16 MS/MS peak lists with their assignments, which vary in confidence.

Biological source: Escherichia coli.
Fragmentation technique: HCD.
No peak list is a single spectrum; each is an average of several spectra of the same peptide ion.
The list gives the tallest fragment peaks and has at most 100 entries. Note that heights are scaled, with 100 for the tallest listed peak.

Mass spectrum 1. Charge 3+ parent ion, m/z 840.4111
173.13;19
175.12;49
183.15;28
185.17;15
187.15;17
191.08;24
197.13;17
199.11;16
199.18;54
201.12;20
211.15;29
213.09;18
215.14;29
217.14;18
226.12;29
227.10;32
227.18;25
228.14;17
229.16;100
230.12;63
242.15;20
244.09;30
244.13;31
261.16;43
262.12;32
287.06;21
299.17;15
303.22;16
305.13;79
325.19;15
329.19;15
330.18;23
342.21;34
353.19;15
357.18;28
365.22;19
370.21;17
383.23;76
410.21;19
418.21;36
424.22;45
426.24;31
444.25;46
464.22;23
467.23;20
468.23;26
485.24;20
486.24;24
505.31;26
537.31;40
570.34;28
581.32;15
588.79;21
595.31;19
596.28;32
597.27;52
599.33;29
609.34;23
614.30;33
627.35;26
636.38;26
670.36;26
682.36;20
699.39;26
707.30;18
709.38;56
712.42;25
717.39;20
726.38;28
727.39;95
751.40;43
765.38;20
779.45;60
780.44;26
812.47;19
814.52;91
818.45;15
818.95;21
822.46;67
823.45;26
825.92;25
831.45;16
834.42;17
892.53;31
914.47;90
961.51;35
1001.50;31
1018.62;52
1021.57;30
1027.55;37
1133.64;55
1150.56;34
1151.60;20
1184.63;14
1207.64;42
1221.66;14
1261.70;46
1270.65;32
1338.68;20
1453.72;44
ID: SDKLPEYTTDVN[+0.9840]QLYDVLYNK
Conf.: 99%
Also possible: none
Elemental formula: C113H171N25O40
Annotated peaks: 261.16 y2, 424.22 y3, 537.31 y4, 636.38 y5, 751.40 y6, 914.47 y7, 1027.55 y8, 1270.65 y10, 444.25 b4, 244.13 y2-NH3, 426.24 b4-H2O, 834.42 prec-H2O^3

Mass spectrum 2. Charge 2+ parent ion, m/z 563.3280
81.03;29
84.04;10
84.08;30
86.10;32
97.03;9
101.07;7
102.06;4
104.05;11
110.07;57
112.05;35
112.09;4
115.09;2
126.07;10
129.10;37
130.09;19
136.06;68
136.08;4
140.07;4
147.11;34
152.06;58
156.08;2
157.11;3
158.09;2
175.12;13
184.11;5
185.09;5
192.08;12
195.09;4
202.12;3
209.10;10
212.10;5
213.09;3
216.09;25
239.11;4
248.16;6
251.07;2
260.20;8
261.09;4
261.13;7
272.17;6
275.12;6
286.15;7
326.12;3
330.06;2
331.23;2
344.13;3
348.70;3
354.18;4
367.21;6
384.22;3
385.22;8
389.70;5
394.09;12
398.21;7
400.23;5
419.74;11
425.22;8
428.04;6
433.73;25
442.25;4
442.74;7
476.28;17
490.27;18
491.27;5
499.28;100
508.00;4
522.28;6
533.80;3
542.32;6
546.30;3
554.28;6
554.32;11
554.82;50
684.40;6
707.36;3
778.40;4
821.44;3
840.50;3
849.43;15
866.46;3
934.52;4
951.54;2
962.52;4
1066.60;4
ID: RERPNAAAIK
Conf.: 99%
Also possible: none
Elemental formula: C47H84N18O14
Annotated peaks: 147.11 y1, 260.20 y2, 331.23 y3, 684.40 y7, 840.50 y8, 286.15 b2, 442.25 b3, 398.21 b7^2, 866.46 b8, 433.73 b8^2, 490.27 b9^2, 129.10 y1-H2O, 130.09 y1-NH3, 951.54 y9-H2O, 522.28 b4-NH3, 707.36 b6-NH3, 354.18 b6-NH3^2, 778.40 b7-NH3, 389.70 b7-NH3^2, 849.43 b8-NH3, 962.52 b9-NH3, 554.32 prec-H2O^2, 554.82 prec-NH3^2, 425.22 int. PNAAA, 84.04 imm E-H2O, 84.08 imm K-NH3, 86.10 imm L/I, 102.06 imm E, 112.09 imm R-NH3

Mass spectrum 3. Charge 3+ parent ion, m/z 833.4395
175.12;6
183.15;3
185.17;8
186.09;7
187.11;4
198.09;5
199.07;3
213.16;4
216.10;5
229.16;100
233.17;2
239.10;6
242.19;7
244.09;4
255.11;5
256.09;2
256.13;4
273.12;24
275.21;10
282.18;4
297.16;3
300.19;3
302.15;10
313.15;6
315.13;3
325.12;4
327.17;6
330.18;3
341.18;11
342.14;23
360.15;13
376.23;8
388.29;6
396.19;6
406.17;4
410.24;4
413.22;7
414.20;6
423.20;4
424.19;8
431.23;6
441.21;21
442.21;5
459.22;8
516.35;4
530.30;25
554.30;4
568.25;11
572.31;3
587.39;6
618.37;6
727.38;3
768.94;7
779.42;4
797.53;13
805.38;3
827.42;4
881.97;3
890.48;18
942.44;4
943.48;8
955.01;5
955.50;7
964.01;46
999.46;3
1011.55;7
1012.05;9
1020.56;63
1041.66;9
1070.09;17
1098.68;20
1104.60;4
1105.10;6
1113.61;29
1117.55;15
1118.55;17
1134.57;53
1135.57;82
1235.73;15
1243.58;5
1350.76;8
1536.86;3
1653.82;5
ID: SGQSVIFNESVDHGPFPLAQLKK
Conf.: 99%
Also possible: none
Elemental formula: C113H176N30O34
Annotated peaks: 275.21 y2, 388.29 y3, 516.35 y4, 587.39 y5, 797.53 y7, 1098.68 y10, 1235.73 y11, 618.37 y11^2, 1350.76 y12, 1536.86 y14, 768.94 y14^2, 890.48 y16^2, 964.01 y17^2, 1020.56 y18^2, 1070.09 y19^2, 1113.61 y20^2, 273.12 b3, 360.15 b4, 459.22 b5, 572.31 b6, 881.97 y16-NH3^2, 955.01 y17-H2O^2, 955.50 y17-NH3^2, 1011.55 y18-H2O^2, 1012.05 y18-NH3^2, 1104.60 y20-H2O^2, 1105.10 y20-NH3^2, 255.11 b3-H2O, 256.09 b3-NH3, 342.14 b4-H2O, 441.21 b5-H2O, 554.30 b6-H2O, 431.23 a5, 185.17 int. VI-CO, 186.09 int. GQ, 187.11 int. SV, 198.09 int. QS-H2O, 213.16 int. VI, 216.10 int. QS, 242.19 int. LK, 244.09 int. NE, 282.18 int. PLA, 300.19 int. SVI, 302.15 int. GPF, 410.24 int. PLAQ, 442.21 b5-H2O+i

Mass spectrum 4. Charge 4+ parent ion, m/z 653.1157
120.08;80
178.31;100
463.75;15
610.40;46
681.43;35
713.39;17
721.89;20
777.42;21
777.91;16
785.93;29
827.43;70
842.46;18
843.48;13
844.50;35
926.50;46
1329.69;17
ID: RLQIN[+0.9840]SNVLQIENELYAPIRPK
Conf.: 75%
Also possible: RLQINSN[+0.9840]VLQIENELYAPIRPK, 10%
Annotated peaks for the leading candidate: 610.40 y5, 681.43 y6, 844.50 y7, 1329.69 y11, 721.89 y12^2, 785.93 y13^2, 842.46 y14^2, 713.39 b6, 827.43 b7, 926.50 b8, 463.75 b8^2, 777.42 y13-NH3^2, 777.91 y13-NH3^2+i

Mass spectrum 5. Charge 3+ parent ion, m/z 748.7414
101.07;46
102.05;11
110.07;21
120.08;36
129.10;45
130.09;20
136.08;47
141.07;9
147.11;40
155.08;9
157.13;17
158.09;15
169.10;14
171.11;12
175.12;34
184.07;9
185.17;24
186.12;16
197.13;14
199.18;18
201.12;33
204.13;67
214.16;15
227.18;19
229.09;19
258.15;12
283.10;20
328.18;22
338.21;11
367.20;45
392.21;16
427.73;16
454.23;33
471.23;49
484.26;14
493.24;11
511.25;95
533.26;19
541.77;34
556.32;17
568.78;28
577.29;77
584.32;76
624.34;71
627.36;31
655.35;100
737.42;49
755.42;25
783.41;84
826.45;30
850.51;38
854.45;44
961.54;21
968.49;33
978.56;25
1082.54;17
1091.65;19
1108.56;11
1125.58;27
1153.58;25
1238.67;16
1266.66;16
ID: RQGELAQANNALQLLLGSYGK
Conf.: 99%
Also possible: none
Elemental formula: C97H162N30O31
Annotated peaks: 147.11 y1, 204.13 y2, 367.20 y3, 454.23 y4, 511.25 y5, 624.34 y6, 737.42 y7, 850.51 y8, 978.56 y9, 1091.65 y10, 471.23 b4, 584.32 b5, 655.35 b6, 328.18 b6^2, 783.41 b7, 392.21 b7^2, 854.45 b8, 427.73 b8^2, 968.49 b9, 1082.54 b10, 541.77 b10^2, 1153.58 b11, 577.29 b11^2, 1266.66 b12, 129.10 y1-H2O, 130.09 y1-NH3, 186.12 y2-H2O, 493.24 y5-H2O, 961.54 y9-NH3, 533.26 b10-NH3^2, 568.78 b11-NH3^2, 556.32 a5, 627.36 a6, 755.42 a7, 826.45 a8, 1125.58 a11, 1238.67 a12, 171.11 int. LG, 199.18 int. LL-CO, 227.18 int. LL, 229.09 int. NN, 258.15 int. LGS, 101.07 imm Q, 102.05 imm E, 136.08 imm Y

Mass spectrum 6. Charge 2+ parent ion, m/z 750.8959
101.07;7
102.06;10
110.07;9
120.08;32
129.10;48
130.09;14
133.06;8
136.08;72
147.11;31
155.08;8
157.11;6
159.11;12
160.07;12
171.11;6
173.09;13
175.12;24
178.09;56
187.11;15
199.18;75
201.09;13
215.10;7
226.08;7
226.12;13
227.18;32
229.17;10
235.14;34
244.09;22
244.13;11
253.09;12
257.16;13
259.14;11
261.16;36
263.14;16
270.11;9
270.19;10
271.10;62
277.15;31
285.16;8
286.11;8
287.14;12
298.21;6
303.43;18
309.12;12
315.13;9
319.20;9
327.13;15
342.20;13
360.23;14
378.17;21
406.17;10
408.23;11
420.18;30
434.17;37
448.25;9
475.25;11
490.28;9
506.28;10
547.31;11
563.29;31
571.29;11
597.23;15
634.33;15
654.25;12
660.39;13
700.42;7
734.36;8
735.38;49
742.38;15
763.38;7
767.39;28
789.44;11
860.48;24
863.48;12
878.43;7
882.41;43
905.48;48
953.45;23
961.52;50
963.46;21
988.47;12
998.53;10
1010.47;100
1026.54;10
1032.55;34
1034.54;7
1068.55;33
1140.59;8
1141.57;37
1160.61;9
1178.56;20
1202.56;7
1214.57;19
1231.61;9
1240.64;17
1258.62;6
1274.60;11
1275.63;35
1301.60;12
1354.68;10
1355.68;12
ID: RIPVFSYYN[+0.9840]VNK
Conf.: 99%
Also possible: none
Elemental formula: C71H105N17O19
Annotated peaks: 147.11 y1, 261.16 y2, 360.23 y3, 475.25 y4, 1231.61 y10, 270.19 b2, 700.42 b6, 863.48 b7, 1026.54 b8, 1141.57 b9, 571.29 b9^2, 1240.64 b10, 1354.68 b11, 129.10 y1-H2O, 130.09 y1-NH3, 244.13 y2-NH3, 1214.57 y10-NH3, 742.38 prec-NH3^2, 120.08 imm F, 136.08 imm Y, 1355.68 b11+i

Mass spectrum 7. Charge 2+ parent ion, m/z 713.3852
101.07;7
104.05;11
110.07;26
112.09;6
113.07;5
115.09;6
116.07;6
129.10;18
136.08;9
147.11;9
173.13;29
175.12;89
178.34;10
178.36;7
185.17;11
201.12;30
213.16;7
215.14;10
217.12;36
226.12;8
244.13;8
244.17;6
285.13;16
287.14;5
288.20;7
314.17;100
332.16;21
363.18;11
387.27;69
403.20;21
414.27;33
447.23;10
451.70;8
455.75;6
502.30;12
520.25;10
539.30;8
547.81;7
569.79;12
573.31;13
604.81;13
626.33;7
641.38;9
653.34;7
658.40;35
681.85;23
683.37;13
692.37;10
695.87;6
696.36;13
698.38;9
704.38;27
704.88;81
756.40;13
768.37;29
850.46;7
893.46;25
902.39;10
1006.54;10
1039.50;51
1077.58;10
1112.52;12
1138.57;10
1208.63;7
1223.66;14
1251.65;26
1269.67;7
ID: SLMALHDRDVIR
Conf.: 99%
Also possible: none
Elemental formula: C60H104N20O18S
Annotated peaks: 175.12 y1, 288.20 y2, 387.27 y3, 502.30 y4, 658.40 y5, 455.75 y7^2, 547.81 y9^2, 201.12 b2, 332.16 b3, 403.20 b4, 653.34 b6, 768.37 b7, 1039.50 b9, 520.25 b9^2, 1138.57 b10, 569.79 b10^2, 1251.65 b11, 626.33 b11^2, 641.38 y5-NH3, 756.40 y6-NH3, 893.46 y7-NH3, 447.23 y7-NH3^2, 1006.54 y8-NH3, 1077.58 y9-NH3, 539.30 y9-NH3^2, 1208.63 y10-NH3, 604.81 y10-NH3^2, 173.13 a2, 1223.66 a11, 704.38 prec-H2O^2, 704.88 prec-NH3^2, 185.17 int. VI-CO, 213.16 int. VI, 104.05 imm M, 110.07 imm H, 112.09 imm R-NH3

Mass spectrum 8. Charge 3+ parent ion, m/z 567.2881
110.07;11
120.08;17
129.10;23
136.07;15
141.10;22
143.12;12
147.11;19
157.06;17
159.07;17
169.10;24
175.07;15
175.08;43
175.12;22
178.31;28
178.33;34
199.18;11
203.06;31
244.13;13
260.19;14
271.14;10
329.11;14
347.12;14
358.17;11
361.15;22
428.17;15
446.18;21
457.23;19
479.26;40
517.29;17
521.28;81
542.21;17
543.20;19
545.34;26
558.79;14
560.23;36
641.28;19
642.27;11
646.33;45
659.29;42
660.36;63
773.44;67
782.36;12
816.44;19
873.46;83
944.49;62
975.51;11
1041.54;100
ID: SDSGVNVPAGGIEQELK
Conf.: 99%
Also possible: none
Elemental formula: C71H118N20O28
Annotated peaks: 147.11 y1, 260.19 y2, 517.29 y4, 646.33 y5, 816.44 y7, 873.46 y8, 944.49 y9, 1041.54 y10, 521.28 y10^2, 203.06 b2, 347.12 b4, 446.18 b5, 560.23 b6, 659.29 b7, 129.10 y1-H2O, 329.11 b4-H2O, 428.17 b5-H2O, 542.21 b6-H2O, 543.20 b6-NH3, 641.28 b7-H2O, 642.27 b7-NH3, 175.07 a2, 141.10 int. PA-CO, 169.10 int. PA, 244.13 int. SGV, 271.14 int. GVN, 358.17 int. SGVN

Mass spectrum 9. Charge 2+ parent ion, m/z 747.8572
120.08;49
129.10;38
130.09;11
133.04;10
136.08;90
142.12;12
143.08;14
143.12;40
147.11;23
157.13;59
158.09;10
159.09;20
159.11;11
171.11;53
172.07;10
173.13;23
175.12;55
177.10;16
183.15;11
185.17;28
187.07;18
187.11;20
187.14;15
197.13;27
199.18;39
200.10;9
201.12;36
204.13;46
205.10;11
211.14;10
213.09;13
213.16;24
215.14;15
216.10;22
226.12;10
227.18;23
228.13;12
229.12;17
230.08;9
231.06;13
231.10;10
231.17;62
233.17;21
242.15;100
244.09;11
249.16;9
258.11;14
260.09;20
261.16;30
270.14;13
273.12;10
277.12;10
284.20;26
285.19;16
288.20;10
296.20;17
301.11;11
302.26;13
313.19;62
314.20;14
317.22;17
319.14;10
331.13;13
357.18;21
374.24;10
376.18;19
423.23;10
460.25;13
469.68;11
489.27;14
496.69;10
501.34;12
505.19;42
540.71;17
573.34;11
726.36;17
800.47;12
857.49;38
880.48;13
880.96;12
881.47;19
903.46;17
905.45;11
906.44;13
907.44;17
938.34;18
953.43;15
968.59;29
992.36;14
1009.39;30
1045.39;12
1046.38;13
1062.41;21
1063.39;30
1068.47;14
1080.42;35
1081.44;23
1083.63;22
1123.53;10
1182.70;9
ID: SGDANTDYNAAIALV
Conf.: 90%
Also possible: none
Elemental formula: C63H99N17O25
Annotated peaks: 231.17 y2, 260.09 b3, 331.13 b4, 938.34 b9, 1009.39 b10, 1080.42 b11, 213.16 y2-H2O, 284.20 y3-H2O, 992.36 b10-NH3, 1062.41 b11-H2O, 1063.39 b11-NH3, 136.08 imm Y, 1081.44 b11+i

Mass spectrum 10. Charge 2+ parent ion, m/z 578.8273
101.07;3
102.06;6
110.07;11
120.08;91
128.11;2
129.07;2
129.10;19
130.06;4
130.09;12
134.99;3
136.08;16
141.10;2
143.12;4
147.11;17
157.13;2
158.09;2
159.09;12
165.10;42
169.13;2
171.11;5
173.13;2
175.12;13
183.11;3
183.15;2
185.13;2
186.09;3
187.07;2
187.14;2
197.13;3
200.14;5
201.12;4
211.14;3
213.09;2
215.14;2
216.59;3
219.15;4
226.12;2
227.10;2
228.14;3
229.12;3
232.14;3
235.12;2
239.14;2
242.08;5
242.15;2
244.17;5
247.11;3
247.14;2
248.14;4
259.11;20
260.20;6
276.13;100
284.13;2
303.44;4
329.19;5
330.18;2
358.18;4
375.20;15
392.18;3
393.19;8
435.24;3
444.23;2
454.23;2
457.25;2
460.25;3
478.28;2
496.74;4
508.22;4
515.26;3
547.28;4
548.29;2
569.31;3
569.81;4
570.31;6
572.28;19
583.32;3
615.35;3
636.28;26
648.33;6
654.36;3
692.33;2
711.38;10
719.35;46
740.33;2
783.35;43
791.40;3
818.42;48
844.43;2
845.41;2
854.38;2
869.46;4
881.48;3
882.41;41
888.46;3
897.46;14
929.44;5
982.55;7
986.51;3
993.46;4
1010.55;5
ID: RSPELAGWIK
Conf.: 90%
Also possible: none
Elemental formula: C53H85N15O14
Annotated peaks: 147.11 y1, 260.20 y2, 583.32 b5, 654.36 b6, 711.38 b7, 897.46 b8, 1010.55 b9, 129.10 y1-H2O, 130.09 y1-NH3, 869.46 a8, 982.55 a9, 570.31 prec-NH3^2, 102.06 imm E, 159.09 imm W

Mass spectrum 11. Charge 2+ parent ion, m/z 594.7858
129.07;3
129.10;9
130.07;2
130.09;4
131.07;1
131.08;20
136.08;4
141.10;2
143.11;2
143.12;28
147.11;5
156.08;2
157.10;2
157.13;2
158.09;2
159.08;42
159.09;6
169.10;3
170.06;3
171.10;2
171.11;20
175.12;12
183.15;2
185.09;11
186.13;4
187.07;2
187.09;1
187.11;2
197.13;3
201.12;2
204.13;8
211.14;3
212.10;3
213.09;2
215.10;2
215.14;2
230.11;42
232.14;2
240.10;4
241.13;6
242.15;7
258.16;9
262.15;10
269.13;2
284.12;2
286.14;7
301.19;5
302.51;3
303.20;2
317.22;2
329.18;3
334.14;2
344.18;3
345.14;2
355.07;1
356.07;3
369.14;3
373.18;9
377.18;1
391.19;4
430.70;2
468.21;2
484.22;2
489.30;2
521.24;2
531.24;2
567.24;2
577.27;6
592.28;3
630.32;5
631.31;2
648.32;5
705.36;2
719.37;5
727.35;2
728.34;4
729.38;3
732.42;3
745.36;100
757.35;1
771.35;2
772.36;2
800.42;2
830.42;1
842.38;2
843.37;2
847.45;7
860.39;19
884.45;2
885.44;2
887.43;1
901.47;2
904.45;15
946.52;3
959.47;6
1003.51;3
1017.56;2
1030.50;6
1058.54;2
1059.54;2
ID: SAAVDPAWESR
Conf.: 99%
Also possible: none
Elemental formula: C51H77N15O18
Annotated peaks: 175.12 y1, 262.15 y2, 391.19 y3, 577.27 y4, 648.32 y5, 745.36 y6, 373.18 y6^2, 860.39 y7, 430.70 y7^2, 959.47 y8, 1030.50 y9, 159.08 b2, 230.11 b3, 329.18 b4, 158.09 y1-NH3, 727.35 y6-H2O, 728.34 y6-NH3, 842.38 y7-H2O, 843.37 y7-NH3, 212.10 b3-H2O, 131.08 a2, 301.19 a4, 141.10 int. PA-CO, 143.12 int. AV-CO, 169.10 int. PA, 171.11 int. AV, 185.09 int. DP-CO, 187.11 int. VD-CO, 213.09 int. DP, 215.10 int. VD, 242.15 int. AAV, 284.12 int. DPA, 286.14 int. AVD, 484.22 int. PAWE, 159.09 imm W

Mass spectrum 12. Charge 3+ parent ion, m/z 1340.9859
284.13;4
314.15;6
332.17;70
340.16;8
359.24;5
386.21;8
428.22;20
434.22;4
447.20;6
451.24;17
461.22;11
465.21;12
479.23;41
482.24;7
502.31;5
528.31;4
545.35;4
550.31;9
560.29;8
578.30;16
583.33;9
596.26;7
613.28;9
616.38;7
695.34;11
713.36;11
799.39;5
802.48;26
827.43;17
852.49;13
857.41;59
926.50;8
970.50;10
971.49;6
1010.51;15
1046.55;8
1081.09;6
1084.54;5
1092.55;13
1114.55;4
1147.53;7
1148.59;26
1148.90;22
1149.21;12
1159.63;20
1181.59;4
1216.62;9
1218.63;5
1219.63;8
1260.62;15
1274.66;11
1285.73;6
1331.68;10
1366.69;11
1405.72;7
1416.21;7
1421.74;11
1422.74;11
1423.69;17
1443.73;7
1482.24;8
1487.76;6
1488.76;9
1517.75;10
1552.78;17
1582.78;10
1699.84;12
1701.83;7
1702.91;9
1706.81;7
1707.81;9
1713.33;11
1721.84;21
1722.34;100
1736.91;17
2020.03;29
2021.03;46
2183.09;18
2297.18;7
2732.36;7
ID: SMLFVPGANAAMVSN[+0.9840]SFIYPADALMFDLEDSVALREK
Conf.: 90%
Also possible: none
Elemental formula: C180H278N42O56S3
Annotated peaks: 545.35 y4, 616.38 y5, 802.48 y7, 1046.55 y9, 1159.63 y10, 1274.66 y11, 1421.74 y12, 1552.78 y13, 1736.91 y15, 2020.03 y18, 1010.51 y18^2, 2183.09 y19, 1148.59 y20^2, 2732.36 y24, 1366.69 y24^2, 1416.21 y25^2, 1722.34 y32^2, 332.17 b3, 479.23 b4, 578.30 b5, 528.31 y4-NH3, 1713.33 y32-H2O^2, 314.15 b3-H2O, 461.22 b4-H2O, 560.29 b5-H2O, 970.50 b10-H2O, 971.49 b10-NH3, 1707.81 b17-H2O, 451.24 a4, 550.31 a5, 284.13 int. PAD, 340.16 int. PGAN, 482.24 int. PGANAA, 1422.74 y12+i, 2021.03 y18+i

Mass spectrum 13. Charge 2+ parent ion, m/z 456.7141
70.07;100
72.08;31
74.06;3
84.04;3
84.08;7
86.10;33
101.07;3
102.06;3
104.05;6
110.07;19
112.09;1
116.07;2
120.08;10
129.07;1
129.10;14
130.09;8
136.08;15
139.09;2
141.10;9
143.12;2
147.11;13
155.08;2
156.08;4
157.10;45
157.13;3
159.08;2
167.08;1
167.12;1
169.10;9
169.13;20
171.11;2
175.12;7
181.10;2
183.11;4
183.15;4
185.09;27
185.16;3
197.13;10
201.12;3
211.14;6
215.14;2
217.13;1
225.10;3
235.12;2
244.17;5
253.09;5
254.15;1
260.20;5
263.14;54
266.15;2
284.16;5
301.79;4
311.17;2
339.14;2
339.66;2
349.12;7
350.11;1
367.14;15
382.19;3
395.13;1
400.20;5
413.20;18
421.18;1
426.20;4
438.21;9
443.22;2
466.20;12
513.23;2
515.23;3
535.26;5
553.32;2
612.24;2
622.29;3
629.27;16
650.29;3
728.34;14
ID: SPVNDHPF
Conf.: 99%
Also possible: none
Elemental formula: C41H57N11O13
Annotated peaks: 263.14 y2, 400.20 y3, 515.23 y4, 629.27 y5, 728.34 y6, 413.20 y7^2, 185.09 b2, 284.16 b3, 513.23 b5, 650.29 b6, 382.19 y3-H2O, 612.24 y5-NH3, 167.08 b2-H2O, 266.15 b3-H2O, 157.10 a2, 622.29 a6, 169.13 int. PV-CO, 197.13 int. PV, 225.10 int. DH-CO, 235.12 int. HP, 253.09 int. DH, 311.17 int. PVN, 367.14 int. NDH, 426.20 int. PVND, 466.20 int. VNDH, 70.07 imm P, 72.08 imm V, 110.07 imm H, 120.08 imm F

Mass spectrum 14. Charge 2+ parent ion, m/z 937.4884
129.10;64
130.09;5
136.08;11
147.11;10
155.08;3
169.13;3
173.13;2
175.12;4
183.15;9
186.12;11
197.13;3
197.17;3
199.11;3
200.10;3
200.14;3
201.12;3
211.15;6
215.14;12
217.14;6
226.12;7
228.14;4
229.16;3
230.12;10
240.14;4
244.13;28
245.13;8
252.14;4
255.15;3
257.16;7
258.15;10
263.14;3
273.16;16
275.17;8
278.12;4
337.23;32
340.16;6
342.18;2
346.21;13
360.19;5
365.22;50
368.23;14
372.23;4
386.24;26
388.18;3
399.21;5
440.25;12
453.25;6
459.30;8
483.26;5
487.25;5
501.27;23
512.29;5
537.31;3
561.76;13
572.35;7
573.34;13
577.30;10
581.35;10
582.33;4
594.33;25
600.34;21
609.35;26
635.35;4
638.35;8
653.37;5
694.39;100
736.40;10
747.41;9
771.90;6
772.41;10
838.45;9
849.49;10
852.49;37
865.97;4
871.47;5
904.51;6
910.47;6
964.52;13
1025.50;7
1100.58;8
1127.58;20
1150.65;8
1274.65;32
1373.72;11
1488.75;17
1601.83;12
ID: SGKLDVFYDLYNLAQK
Conf.: 99%
Also possible: none
Elemental formula: C87H132N20O26
Annotated peaks: 147.11 y1, 275.17 y2, 346.21 y3, 459.30 y4, 573.34 y5, 736.40 y6, 849.49 y7, 964.52 y8, 1127.58 y9, 1274.65 y10, 1373.72 y11, 1488.75 y12, 1601.83 y13, 273.16 b3, 386.24 b4, 501.27 b5, 600.34 b6, 747.41 b7, 910.47 b8, 1025.50 b9, 129.10 y1-H2O, 130.09 y1-NH3, 257.16 y2-H2O, 258.15 y2-NH3, 255.15 b3-H2O, 368.23 b4-H2O, 483.26 b5-H2O, 582.33 b6-H2O, 572.35 a6, 136.08 imm Y

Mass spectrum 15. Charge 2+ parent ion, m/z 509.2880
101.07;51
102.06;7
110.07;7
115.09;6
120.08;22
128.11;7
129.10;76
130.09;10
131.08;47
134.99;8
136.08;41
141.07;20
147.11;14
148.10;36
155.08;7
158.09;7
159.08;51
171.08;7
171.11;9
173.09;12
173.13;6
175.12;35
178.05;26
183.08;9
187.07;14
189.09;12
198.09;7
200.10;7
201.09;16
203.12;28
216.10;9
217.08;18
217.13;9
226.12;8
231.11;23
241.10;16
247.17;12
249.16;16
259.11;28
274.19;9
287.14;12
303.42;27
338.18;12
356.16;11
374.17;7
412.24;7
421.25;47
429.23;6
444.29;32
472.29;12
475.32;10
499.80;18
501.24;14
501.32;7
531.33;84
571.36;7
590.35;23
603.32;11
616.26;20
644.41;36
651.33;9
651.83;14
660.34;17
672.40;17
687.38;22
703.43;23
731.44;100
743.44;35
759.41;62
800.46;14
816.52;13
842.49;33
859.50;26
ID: SAQSLSGLVR
Conf.: 99%
Also possible: none
Elemental formula: C42H76N14O15
Annotated peaks: 175.12 y1, 274.19 y2, 444.29 y4, 531.33 y5, 644.41 y6, 731.44 y7, 859.50 y8, 159.08 b2, 287.14 b3, 374.17 b4, 158.09 y1-NH3, 421.25 y8-H2O^2, 141.07 b2-H2O, 356.16 b4-H2O, 131.08 a2, 101.07 imm Q

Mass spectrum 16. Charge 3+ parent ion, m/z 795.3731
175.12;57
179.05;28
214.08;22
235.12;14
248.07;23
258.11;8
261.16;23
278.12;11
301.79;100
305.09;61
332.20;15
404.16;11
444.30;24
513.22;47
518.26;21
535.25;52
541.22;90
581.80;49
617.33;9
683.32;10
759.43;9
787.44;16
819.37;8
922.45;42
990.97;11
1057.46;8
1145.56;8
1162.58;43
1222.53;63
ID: SC[+57.0215]GVHPLNQNDPYDVEDLRR
Conf.: 90%
Also possible: none
Elemental formula: C99H154N32O35S
Annotated peaks: 175.12 y1, 444.30 y3, 787.44 y6, 1162.58 y9, 581.80 y9^2, 922.45 y15^2, 990.97 y16^2, 248.07 b2, 305.09 b3, 404.16 b4, 541.22 b5, 1222.53 b11, 1145.56 y9-NH3, 513.22 a5, 235.12 int. HP